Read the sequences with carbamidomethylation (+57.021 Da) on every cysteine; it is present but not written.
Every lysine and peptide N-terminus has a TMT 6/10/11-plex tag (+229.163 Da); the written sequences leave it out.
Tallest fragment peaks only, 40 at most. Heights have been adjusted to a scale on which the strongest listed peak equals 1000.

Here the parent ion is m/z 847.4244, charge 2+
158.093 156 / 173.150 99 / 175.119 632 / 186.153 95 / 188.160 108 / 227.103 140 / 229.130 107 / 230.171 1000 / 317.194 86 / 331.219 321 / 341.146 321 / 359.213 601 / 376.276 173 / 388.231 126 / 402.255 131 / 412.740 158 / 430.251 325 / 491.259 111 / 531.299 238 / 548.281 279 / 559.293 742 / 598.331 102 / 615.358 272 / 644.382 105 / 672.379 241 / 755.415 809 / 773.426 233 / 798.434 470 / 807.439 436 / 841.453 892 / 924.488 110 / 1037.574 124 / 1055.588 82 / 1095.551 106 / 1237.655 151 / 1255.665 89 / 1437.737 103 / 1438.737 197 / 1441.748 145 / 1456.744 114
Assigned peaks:
230.171	tag ion
841.453	y8+
755.415	b5-H3PO4+
559.293	b3+
175.119	y1+
359.213	b1+
798.434	parent-H3PO4++
430.251	b2+
341.146	internal PEN
331.219	a1+
615.358	y6+
672.379	b4+
531.299	a3+
158.093	y1-NH3+
1237.655	y12-H3PO4+
227.103	internal PE
402.255	a2+
388.231	y4+
1037.574	y10-H3PO4+
924.488	y9-H3PO4+
229.130	y2-NH3+
1095.551	b8-H3PO4+
644.382	a4+
598.331	y6-NH3+
317.194	y3+
Likeliest peptide: EAELT[Phospho]PENIAAAR - very high
PTMs: phosphorylation on T5 | Chemical formula: C66[13C]4H118N18[15N]O27P | Error: +3.3 ppm | Cleavages seen: 9 of 12 | Protein match: Microtubule-associated protein 1A (Map1a, Q9QYR6) | Protein's organism: Mus musculus

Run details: Taxonomy: Mus musculus. Protein cleavage by trypsin. Acquired on Q Exactive with HCD.